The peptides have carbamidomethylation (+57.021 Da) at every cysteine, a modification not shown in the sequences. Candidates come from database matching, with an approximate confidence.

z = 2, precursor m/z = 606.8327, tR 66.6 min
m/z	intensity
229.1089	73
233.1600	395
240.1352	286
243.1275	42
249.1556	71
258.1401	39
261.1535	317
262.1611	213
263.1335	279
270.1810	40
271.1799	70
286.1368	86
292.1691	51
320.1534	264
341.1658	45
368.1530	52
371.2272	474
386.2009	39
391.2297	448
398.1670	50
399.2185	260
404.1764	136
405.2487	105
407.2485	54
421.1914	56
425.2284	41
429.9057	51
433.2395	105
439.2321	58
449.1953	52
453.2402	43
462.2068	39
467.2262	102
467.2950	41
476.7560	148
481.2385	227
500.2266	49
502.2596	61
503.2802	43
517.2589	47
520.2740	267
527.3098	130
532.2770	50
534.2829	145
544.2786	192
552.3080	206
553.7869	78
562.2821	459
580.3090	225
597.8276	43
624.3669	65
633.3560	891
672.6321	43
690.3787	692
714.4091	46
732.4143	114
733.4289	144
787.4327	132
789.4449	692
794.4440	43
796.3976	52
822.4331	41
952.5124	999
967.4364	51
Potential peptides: {"FIYGVLEKPF": "99%"}
Mods: none
Chemical formula: C62H89N11O14
Error: -6.8 ppm
Explained intensity: 56%
Cleavages seen: 7 of 9
Neutral mass: 1211.651 Da
Termini: one end was not made by the enzyme
Assigned peaks:
* 952.5124 = y8+
* 633.3560 = y5+
* 789.4449 = y7+
* 371.2272 = int LEK
* 391.2297 = y3+
* 233.1600 = a2+
* 261.1535 = b2+
* 263.1335 = y2+
* 520.2740 = y4+
* 399.2185 = int GVLE
* 481.2385 = b4+
* 580.3090 = b5+
* 476.7560 = y8++
* 732.4143 = y6+
* 433.2395 = int IYGV
* 502.2596 = y4-H2O+
* 714.4091 = y6-H2O+
* 597.8276 = precursor-H2O++
* 794.4440 = a7+
* 822.4331 = b7+
* 270.1810 = int GVL

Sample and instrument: Digestion was done with trypsin.